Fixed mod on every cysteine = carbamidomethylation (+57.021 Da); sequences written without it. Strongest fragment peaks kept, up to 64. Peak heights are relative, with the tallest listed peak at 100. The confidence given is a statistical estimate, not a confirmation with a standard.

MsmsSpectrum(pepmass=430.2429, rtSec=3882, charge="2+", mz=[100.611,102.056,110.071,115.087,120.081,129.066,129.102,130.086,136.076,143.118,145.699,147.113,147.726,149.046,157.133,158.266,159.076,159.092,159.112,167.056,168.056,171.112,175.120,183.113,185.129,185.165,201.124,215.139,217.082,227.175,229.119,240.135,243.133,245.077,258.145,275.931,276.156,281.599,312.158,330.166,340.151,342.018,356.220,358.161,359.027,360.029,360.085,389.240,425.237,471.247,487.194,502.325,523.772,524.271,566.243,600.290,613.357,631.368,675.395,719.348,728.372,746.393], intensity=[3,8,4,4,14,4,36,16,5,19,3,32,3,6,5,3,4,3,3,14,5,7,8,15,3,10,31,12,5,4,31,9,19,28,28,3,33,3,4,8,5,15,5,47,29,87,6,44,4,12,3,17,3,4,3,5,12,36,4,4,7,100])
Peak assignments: imm. E 102.056 | y1-H2O 129.102 | y1-NH3 130.086 | y1 147.113 | a2 201.124 | internal-EI-CO 215.139 | internal-DE-CO 217.082 | internal-IL 227.175 | b2 229.119 | internal-EI 243.133 | internal-DE 245.077 | y2-H2O 258.145 | y2 276.156 | a3 330.166 | b3-H2O 340.151 | internal-EIL 356.220 | b3 358.161 | y3 389.240 | b4 471.247 | y4 502.325 | y5-H2O 613.357 | y5 631.368 | y6 746.393
First choice: LDEILEK (almost certain)
PTMs: none
Calculated monoisotopic mass: 858.4698 Da
Bonds covered: 6 of 6
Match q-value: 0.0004
From protein: Peroxisome assembly protein 12 (PEX12, Q04370)
Observed mass: 858.471 Da
Order not shown by the fragments: none

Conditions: Sample: Saccharomyces cerevisiae. The study asks how assembly of respiratory complex IV and ATP synthase (complex V) is coordinated in yeast mitochondria, identifying the protein Mra1 as a brake on complex IV assembly. Mitochondria from wild-type and knockout yeast were analysed by complexome profiling (blue-native gel slices) and by differential label-free proteomics of triplicate mitochondrial preparations. Conditions of this sample: material: mitochondria. Digestion enzyme: trypsin. The instrument was Orbitrap Exploris 480.